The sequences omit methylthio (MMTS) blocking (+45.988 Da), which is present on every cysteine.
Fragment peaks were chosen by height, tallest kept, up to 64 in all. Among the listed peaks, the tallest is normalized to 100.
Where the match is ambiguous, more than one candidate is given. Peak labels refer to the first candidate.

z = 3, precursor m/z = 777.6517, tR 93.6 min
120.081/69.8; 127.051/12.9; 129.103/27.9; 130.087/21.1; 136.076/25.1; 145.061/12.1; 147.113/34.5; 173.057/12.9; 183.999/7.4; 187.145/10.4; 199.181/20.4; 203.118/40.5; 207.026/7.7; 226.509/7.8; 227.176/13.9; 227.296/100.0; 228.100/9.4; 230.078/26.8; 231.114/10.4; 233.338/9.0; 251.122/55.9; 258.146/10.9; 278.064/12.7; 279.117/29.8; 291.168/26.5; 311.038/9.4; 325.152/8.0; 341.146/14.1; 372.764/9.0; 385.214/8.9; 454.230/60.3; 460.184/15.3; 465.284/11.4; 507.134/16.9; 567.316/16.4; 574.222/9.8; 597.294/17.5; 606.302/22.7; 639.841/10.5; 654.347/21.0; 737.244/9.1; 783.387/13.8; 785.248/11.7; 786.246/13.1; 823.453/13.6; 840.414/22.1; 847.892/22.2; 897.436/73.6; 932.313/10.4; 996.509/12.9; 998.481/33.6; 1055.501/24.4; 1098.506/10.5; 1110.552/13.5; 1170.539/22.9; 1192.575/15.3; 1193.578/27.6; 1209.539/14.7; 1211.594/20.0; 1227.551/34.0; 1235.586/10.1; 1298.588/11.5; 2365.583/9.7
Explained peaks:
897.436,y_9
120.081,immonium F
454.230,y_4
251.122,a_2
147.113,y_1
1227.551,y_13
998.481,y_10
279.117,b_2
129.103,y_1-H2O
230.078,internal-GGD
291.168,y_3
136.076,immonium Y
1055.501,y_11
1170.539,y_12
840.414,y_8
130.087,y_1-NH3
654.347,y_6
567.316,y_5
1209.539,y_13-H2O
783.387,y_7
173.057,internal-GD
127.051,internal-GS-H2O
278.064,internal-CQ
145.061,internal-GS
785.248,b_7
1298.588,y_14
932.313,b_8
Best match: FMCQGGDFTAGN[+0.9840]GTGGESIYGSK (prob. 0.98)
Mods: deamidation on N12 | Elemental formula: C97H143N25O36S3 | Theoretical neutral mass: 2329.9290 Da | Precursor error: +1.8 ppm

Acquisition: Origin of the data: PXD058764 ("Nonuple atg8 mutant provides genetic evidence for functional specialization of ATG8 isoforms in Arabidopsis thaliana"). Species of origin: Arabidopsis thaliana. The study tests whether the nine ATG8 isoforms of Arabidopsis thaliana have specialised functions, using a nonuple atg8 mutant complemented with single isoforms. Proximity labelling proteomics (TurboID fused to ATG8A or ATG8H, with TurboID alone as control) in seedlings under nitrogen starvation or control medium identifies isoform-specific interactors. Sample conditions: strain: Col-0; material: seedlings, 7-day-old; extract: streptavidin pull-down of biotinylated proteins, on-bead trypsin digest. The protease here was trypsin. Instrument: Orbitrap Exploris 480, HCD.